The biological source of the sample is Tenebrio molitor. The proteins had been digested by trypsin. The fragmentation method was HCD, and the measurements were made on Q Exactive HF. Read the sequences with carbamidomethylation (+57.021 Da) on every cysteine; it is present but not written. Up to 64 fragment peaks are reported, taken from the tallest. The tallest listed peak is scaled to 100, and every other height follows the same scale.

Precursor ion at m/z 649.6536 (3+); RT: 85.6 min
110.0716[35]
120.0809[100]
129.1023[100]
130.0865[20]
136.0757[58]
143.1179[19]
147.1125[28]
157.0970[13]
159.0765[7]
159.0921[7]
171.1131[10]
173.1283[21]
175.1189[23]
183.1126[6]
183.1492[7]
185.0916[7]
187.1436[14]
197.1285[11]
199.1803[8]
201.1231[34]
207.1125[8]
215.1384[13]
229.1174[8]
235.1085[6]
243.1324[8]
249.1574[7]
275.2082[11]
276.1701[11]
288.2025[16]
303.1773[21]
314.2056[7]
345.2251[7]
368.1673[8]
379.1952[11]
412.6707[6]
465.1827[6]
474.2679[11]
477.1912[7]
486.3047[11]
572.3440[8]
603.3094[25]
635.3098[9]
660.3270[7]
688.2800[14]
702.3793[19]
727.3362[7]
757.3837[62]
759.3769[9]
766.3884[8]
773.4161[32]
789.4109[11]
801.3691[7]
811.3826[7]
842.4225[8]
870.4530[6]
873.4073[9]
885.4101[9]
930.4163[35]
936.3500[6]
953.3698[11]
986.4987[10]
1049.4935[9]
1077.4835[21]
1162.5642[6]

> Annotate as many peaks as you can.
y1 +R at 175.12; y2 +Q at 303.18; y5 +LED at 660.33; y6 +P at 757.38; y6^2+ at 379.20; y12^2+ at 759.38; b7 at 801.37; b8 +E at 930.42; b9 +F at 1077.48; b11-H2O^2+ at 635.31; a9 at 1049.49; imm. F at 120.08

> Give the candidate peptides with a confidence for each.
REGSEEIEFIPLEDQR
ID confidence: very high, 99%
Alternative assignments: none in contention

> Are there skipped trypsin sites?
Yes, 1; the enzyme did not cut after R1.

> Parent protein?
PLC-beta PH domain-containing protein (GEV33_011169, A0A8J6HCN0), residues 24 to 39.

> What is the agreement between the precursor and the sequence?
The deviation from the calculated m/z of 649.6533 is +0.4 ppm.